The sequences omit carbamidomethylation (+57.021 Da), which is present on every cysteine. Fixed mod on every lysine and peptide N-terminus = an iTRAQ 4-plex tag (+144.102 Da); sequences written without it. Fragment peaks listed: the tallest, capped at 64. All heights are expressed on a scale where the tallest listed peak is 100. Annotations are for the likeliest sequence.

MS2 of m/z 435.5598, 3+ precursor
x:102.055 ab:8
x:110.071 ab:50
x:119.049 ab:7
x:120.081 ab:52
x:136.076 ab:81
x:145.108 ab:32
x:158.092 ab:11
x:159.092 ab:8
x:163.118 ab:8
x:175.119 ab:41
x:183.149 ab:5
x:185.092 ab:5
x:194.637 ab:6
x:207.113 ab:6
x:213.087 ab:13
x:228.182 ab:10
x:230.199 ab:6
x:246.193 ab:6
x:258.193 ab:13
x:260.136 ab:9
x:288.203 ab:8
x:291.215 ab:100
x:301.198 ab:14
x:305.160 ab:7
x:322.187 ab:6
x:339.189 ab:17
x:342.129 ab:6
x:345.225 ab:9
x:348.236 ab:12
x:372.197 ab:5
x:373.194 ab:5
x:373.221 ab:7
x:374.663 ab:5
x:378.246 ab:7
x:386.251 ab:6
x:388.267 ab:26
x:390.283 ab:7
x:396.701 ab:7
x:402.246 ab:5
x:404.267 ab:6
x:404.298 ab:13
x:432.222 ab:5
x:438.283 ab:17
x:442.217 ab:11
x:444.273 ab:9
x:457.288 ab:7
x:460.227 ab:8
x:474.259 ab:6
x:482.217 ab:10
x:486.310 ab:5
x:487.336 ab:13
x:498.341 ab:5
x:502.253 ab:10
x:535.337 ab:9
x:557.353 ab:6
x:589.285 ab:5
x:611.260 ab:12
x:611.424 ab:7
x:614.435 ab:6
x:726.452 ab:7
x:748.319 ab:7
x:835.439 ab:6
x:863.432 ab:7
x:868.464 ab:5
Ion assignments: y1 = 175.119, y2 = 322.187, y3 = 482.217, y4 = 611.260, y5 = 748.319, y5++ = 374.663, b1 = 258.193, b2 = 444.273, b3 = 557.353, y1-NH3 = 158.092, y2-NH3 = 305.160, a1 = 230.199, imm. E = 102.055, imm. H = 110.071, imm. F = 120.081, imm. W = 159.092, cleaved tag = 145.108
Peptide call: LWIHECFR (confidence 0.99)
Elemental formula: C58[13C]3H89N16[15N]O13S; Calculated monoisotopic mass: 1303.6617 Da; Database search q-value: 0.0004; Species: Mus musculus; Precursor neutral mass: 1303.658 Da

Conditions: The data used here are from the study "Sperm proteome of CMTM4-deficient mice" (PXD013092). Organism(s): Mus musculus. Conditions of this sample: material: sperm; itraq mix: Cmtm4 knockout and wild type. Protease used: trypsin. The peptides were measured on Q Exactive.